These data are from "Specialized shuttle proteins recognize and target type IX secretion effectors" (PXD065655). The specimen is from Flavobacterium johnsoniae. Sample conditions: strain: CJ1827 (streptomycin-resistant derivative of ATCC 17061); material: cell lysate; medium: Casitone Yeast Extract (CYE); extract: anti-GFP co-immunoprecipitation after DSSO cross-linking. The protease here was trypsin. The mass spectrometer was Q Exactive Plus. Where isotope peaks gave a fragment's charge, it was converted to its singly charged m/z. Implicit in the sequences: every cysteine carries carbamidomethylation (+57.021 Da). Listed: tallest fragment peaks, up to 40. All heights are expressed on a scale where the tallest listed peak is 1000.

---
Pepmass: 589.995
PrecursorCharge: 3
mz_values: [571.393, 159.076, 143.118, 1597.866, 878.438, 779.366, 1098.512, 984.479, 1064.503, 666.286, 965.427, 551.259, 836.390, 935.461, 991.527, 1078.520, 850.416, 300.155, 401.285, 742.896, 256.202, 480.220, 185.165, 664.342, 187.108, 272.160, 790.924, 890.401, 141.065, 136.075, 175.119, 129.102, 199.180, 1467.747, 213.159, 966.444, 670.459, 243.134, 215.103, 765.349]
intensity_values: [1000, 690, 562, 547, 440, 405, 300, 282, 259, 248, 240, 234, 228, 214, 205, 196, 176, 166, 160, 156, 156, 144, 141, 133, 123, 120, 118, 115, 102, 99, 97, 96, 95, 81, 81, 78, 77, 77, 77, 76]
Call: unassigned
Neutral mass: 1766.963 Da